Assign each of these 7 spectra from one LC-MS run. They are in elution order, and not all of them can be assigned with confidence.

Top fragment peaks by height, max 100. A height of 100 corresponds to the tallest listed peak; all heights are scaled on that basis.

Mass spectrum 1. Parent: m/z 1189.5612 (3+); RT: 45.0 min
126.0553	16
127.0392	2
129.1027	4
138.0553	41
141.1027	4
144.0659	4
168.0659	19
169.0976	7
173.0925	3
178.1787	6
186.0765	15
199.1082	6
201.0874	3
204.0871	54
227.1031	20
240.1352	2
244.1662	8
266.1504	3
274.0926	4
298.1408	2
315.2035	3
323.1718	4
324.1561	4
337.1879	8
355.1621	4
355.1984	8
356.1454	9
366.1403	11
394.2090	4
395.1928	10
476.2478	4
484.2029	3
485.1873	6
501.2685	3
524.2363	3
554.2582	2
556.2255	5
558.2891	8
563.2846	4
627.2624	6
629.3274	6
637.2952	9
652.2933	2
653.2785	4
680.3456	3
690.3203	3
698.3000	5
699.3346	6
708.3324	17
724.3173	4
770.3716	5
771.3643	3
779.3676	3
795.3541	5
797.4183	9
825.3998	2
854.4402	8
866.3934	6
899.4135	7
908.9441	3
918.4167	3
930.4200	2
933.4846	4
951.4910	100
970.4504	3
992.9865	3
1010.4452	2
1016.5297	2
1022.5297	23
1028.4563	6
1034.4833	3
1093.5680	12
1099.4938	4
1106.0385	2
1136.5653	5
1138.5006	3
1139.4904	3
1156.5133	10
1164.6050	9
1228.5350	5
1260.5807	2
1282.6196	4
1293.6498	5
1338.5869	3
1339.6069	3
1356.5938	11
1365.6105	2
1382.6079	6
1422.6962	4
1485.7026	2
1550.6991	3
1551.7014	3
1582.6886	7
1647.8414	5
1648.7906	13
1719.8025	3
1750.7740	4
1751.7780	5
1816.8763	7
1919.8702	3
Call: AEPEKSEGAAEEQPEPAPAPEQ[Deamidated]EAAAPGPAAGGEAPK [98%]
Cleavages seen: 23 of 36
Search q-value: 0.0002
Ion assignments:
ion	m/z
y2	244.1662
y3	315.2035
y5	501.2685
y6	558.2891
y7	629.3274
y9	797.4183
y10	854.4402
y11	951.4910
y11^2	476.2478
y12	1022.5297
y13	1093.5680
y14	1164.6050
y15	1293.6498
y16	1422.6962
y18	1648.7906
y20	1816.8763
y20^2	908.9441
y22^2	992.9865
y24^2	1106.0385
b2	201.0874
b3	298.1408
b9	899.4135
b10	970.4504
b11	1099.4938
b12	1228.5350
b13	1356.5938
b15	1582.6886
b17	1750.7740
y1-H2O	129.1027
y11-H2O	933.4846
b13-H2O	1338.5869
a2	173.0925
APA internal	240.1352
PAP internal	266.1504
APGP internal	323.1718
PEP internal	324.1561
PAPA internal	337.1879
EQP internal	355.1621
PEK internal	355.1984
EPE internal	356.1454
PGPAA internal	394.2090
PEPA internal	395.1928
EEQP internal	484.2029
PEQ[Deamidated]E internal	485.1873
PAPEQ[Deamidated] internal	524.2363
PEQ[Deamidated]EA internal	556.2255
PEPAPA internal	563.2846
PEQ[Deamidated]EAA internal	627.2624
PAPEQ[Deamidated]E internal	653.2785
b17 13C	1751.7780

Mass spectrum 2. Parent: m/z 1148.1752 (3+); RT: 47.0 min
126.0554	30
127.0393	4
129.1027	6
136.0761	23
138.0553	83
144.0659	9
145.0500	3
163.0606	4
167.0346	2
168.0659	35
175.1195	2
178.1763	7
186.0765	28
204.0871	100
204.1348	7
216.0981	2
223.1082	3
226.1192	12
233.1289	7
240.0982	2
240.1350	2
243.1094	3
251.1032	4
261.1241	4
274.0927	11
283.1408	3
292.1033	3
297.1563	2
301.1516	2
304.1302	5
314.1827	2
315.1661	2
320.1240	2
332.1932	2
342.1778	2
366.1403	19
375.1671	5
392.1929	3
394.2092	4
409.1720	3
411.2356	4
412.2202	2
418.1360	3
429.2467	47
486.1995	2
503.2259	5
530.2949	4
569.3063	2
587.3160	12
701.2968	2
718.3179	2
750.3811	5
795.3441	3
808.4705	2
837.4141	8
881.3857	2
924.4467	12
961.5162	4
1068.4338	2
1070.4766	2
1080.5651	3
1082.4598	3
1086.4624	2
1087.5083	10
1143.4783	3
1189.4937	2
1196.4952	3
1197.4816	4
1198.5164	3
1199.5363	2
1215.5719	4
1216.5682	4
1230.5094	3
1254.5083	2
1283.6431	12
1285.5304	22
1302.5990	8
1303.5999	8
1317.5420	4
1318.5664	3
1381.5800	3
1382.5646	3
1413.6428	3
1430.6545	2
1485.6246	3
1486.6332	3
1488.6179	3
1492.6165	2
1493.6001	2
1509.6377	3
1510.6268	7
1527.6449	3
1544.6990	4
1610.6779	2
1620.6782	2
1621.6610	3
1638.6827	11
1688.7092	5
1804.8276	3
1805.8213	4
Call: ASYSSGYQSHQ[Deamidated]GQQQPYNQSQYSSYGTPQGK [75%]; or ASYSSGYQ[Deamidated]SHQGQQQPYNQSQYSSYGTPQGK [15%]
Too few site-determining ions to place the modification firmly.
Ion assignments, taking the likeliest candidate:
ion	m/z
y2	204.1348
y3	332.1932
y4	429.2467
y5	530.2949
y6	587.3160
y7	750.3811
y8	837.4141
y9	924.4467
y10	1087.5083
y11	1215.5719
y12	1302.5990
y13	1430.6545
y14	1544.6990
y16	1804.8276
b4	409.1720
b10	1068.4338
b11	1197.4816
b12	1254.5083
b13	1382.5646
b14	1510.6268
b15	1638.6827
y1-H2O	129.1027
y3-H2O	314.1827
y3-NH3	315.1661
y4-H2O	411.2356
y4-NH3	412.2202
y6-H2O	569.3063
y10-NH3	1070.4766
y13-NH3	1413.6428
b3-H2O	304.1302
b14-H2O	1492.6165
b14-NH3	1493.6001
b15-H2O	1620.6782
b15-NH3	1621.6610
a15	1610.6779
PQG internal	283.1408
PYN internal	375.1671
QPYN internal	503.2259
PYNQSQ internal	718.3179
imm Y	136.0761
y11 13C	1216.5682
y12 13C	1303.5999
y16 13C	1805.8213

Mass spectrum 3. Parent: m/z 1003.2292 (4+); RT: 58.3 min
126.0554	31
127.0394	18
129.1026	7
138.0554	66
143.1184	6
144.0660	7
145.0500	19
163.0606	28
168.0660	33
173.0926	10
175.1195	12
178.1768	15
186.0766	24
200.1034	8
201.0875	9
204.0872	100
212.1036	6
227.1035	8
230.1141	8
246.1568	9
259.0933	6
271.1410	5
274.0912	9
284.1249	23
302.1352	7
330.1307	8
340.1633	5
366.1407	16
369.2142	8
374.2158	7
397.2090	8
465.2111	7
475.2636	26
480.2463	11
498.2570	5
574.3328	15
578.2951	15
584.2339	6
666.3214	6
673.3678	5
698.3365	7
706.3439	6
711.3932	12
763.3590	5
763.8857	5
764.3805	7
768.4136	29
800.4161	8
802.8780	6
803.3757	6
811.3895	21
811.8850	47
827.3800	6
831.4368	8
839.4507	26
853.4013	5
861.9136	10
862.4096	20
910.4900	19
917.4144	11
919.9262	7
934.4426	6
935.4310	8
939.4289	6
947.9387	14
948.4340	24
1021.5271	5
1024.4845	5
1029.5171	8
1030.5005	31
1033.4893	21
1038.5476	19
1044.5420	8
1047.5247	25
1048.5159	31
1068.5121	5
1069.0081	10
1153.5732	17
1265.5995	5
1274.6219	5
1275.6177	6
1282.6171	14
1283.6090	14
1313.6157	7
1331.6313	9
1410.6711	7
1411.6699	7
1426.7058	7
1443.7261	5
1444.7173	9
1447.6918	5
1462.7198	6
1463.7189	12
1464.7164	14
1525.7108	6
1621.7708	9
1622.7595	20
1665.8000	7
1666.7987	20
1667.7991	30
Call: QAAAQPHTEIPEGITAEEAGIGDTPNQ[Deamidated]EDQAAGHVTQAR [70%]; or QAAAQPHTEIPEGITAEEAGIGDTPN[Deamidated]QEDQAAGHVTQAR [25%]
Too few site-determining ions to place the modification firmly.
Ion assignments, taking the likeliest candidate:
ion	m/z
y1	175.1195
y2	246.1568
y3	374.2158
y4	475.2636
y5	574.3328
y6	711.3932
y7	768.4136
y8	839.4507
y9	910.4900
y10	1038.5476
y11	1153.5732
y12	1282.6171
y13	1411.6699
y13^2	706.3439
y14	1525.7108
y14^2	763.3590
y15	1622.7595
y15^2	811.8850
y16^2	862.4096
y17^2	919.9262
y18^2	948.4340
y20^2	1033.4893
y21^2	1069.0081
b2	200.1034
b3	271.1410
b9	934.4426
b10	1047.5247
b14	1443.7261
y10-NH3	1021.5271
y12-NH3	1265.5995
y15-H2O^2	802.8780
y15-NH3^2	803.3757
y16-H2O^2	853.4013
y18-H2O^2	939.4289
y20-H2O^2	1024.4845
y26-H2O^2	1331.6313
b9-NH3	917.4144
b10-H2O	1029.5171
b10-NH3	1030.5005
b13-NH3	1313.6157
b14-NH3	1426.7058
b15-H2O^2	763.8857
b15-NH3^2	764.3805
TA internal	173.0926
AE internal	201.0875
PN internal	212.1036
PE internal	227.1035
TQ internal	230.1141
EE internal	259.0933
PEG internal	284.1249
TAE internal	302.1352
AEE internal	330.1307
IPEG internal	397.2090
PHTE internal	465.2111
PEGIT internal	498.2570
PHTEI internal	578.2951
b14 13C	1444.7173

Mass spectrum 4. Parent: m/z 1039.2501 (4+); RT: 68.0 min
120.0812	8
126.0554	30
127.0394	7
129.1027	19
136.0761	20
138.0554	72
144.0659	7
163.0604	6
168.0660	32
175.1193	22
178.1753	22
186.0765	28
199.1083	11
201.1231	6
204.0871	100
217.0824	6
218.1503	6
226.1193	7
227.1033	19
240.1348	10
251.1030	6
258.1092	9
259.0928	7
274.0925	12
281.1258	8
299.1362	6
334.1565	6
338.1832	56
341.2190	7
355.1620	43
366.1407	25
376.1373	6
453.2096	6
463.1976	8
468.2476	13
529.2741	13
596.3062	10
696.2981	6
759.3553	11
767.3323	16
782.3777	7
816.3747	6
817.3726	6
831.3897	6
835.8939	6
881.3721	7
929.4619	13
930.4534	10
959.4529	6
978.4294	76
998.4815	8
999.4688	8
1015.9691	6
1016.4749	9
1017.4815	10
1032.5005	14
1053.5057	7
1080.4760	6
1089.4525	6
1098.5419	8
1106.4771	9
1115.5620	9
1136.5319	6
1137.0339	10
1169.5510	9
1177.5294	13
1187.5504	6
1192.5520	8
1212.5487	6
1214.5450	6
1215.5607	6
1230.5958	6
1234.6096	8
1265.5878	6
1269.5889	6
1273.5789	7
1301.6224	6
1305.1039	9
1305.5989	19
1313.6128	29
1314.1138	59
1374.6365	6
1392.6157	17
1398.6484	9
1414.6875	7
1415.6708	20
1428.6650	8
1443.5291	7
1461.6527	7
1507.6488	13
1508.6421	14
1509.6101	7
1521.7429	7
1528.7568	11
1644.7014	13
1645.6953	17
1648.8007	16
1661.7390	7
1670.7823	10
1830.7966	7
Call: VKEENSEISVN[Deamidated]AGGIPEQIQSLSVHDSQAQPNANEDYR [95%]
Cleavages seen: 26 of 37
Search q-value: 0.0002
Ion assignments:
ion	m/z
y1	175.1193
y2	338.1832
y3	453.2096
y5	696.2981
y6	767.3323
y7	881.3721
y8	978.4294
y9	1106.4771
y10	1177.5294
y11	1305.5989
y12	1392.6157
y13	1507.6488
y14	1644.7014
y16	1830.7966
y18^2	1015.9691
y20^2	1136.5319
y23^2	1313.6128
y25^2	1398.6484
b7	816.3747
b8	929.4619
b9	1016.4749
b10	1115.5620
b11	1230.5958
b12	1301.6224
b14	1415.6708
b15	1528.7568
b19^2	998.4815
b35^3	1234.6096
y9-NH3	1089.4525
y23-NH3^2	1305.1039
b4-H2O	468.2476
b9-NH3	999.4688
b10-NH3	1098.5419
b20-H2O^2	1053.5057
PEQ internal	355.1620
PEQIQ internal	596.3062
imm Y	136.0761
b7 13C	817.3726
b9 13C	1017.4815
y20^2 13C	1137.0339
y23^2 13C	1314.1138
y13 13C	1508.6421
y14 13C	1645.6953

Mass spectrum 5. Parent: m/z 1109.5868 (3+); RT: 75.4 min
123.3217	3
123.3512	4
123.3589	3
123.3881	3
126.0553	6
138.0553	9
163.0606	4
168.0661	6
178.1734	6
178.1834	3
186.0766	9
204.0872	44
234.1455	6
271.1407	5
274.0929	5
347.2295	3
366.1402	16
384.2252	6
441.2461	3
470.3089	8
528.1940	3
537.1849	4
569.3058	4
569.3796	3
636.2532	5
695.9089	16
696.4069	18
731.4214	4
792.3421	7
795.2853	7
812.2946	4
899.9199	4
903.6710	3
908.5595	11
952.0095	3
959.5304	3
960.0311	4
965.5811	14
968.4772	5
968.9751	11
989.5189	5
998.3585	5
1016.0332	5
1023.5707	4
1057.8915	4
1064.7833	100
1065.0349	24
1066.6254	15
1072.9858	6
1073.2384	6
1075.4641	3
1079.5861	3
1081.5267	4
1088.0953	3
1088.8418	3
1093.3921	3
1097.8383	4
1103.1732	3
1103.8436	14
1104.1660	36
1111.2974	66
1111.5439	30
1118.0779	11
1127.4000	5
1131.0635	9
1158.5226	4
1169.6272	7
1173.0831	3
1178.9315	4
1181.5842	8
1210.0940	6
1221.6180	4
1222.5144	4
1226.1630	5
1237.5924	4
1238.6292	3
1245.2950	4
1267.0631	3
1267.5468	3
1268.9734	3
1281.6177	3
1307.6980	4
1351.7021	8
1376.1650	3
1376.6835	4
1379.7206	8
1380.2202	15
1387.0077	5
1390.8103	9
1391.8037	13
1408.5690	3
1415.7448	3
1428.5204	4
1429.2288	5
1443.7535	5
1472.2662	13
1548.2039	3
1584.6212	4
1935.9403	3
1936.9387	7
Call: GVNIGGAGSYIYEKPQ[Deamidated]TEAPQVTGPIEVPVVR [85%]; or GVNIGGAGSYIYEKPQTEAPQ[Deamidated]VTGPIEVPVVR [5%]
Too few site-determining ions to place the modification firmly.
Cleavages seen: 18 of 31
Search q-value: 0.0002
Ion assignments, taking the likeliest candidate:
ion	m/z
y4	470.3089
y5	569.3796
y8	908.5595
y9	965.5811
y10	1066.6254
y13	1390.8103
y13^2	695.9089
y14^2	731.4214
y18^2	959.5304
y19^2	1023.5707
y20^2	1088.0953
y21^2	1169.6272
y22^2	1226.1630
y23^2	1307.6980
y25^2	1379.7206
y27^2	1443.7535
y28^2	1472.2662
b3	271.1407
b4	384.2252
b5	441.2461
b7	569.3058
b11	989.5189
b13	1281.6177
b19	1936.9387
b19^2	968.9751
b21^2	1081.5267
b22^2	1131.0635
b23^2	1181.5842
b24^2	1210.0940
b28^2	1429.2288
y20-NH3^2	1079.5861
b23-NH3^2	1173.0831
y13^2 13C	696.4069
y18^2 13C	960.0311
y25^2 13C	1380.2202
y13 13C	1391.8037

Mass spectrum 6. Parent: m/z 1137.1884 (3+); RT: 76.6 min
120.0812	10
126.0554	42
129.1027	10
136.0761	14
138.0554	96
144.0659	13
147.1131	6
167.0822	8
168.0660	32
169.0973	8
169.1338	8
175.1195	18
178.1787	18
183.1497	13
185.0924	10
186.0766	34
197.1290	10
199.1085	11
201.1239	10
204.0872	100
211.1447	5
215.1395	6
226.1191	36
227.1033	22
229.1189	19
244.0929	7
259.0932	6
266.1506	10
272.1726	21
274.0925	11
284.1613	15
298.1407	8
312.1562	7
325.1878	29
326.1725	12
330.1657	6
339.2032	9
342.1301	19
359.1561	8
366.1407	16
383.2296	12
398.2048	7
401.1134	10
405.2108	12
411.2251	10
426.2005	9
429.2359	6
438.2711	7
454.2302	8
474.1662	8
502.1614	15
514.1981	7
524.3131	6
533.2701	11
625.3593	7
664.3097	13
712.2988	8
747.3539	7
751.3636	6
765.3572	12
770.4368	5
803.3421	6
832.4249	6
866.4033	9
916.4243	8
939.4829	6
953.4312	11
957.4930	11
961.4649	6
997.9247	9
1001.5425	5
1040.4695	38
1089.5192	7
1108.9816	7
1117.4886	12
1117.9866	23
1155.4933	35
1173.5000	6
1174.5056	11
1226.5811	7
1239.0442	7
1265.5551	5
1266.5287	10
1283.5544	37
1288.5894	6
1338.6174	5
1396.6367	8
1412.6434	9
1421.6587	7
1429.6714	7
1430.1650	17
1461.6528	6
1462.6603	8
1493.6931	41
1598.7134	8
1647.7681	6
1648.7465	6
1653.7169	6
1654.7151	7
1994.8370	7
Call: no peptide assigned

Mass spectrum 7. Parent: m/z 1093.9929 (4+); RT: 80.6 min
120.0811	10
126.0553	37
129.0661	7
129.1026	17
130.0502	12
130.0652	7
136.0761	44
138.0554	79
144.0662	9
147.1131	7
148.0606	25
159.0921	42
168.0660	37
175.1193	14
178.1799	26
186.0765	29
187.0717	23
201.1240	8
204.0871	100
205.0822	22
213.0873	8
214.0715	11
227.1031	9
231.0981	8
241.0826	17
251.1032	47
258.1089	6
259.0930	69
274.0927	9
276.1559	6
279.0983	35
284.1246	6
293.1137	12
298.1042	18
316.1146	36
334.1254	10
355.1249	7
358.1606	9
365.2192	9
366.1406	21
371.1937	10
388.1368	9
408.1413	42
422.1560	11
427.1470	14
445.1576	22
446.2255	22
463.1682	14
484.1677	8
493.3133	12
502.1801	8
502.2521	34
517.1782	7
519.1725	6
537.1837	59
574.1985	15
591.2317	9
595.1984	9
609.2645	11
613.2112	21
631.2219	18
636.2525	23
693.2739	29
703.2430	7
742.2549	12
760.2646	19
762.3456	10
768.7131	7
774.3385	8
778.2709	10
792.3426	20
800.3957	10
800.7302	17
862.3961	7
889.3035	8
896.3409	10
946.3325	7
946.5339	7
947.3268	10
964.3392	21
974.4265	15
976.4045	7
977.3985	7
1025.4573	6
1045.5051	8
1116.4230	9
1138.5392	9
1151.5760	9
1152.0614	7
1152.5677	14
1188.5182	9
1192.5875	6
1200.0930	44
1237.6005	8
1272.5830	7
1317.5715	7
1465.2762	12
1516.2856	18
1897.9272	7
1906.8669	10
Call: SSTSDDDSGC[Carbamidomethyl]ALEEYAWVPPGLKPEQVHQYYSC[Carbamidomethyl]LPEEK isolated at M+1 [60%]; or something unlisted [40%]
Ion assignments:
ion	m/z
y1	147.1131
y2	276.1559
y4	502.2521
y7	862.3961
y8	1025.4573
y9	1188.5182
y15	1906.8669
y19^2	1151.5760
y20^2	1200.0930
y20^3	800.3957
y1-H2O	129.1026
b3-H2O	258.1089
imm Y	136.0761
imm W	159.0921
y20^3 13C	800.7302

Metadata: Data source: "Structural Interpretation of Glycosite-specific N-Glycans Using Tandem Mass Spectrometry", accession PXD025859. Conditions of this sample: organism: Mus musculus; material: brain; treatment: untreated; extract: MAX glycopeptide enrichment. Digestion: trypsin. The peptide ions were fragmented by HCD; the mass spectrometer was Orbitrap Fusion Lumos.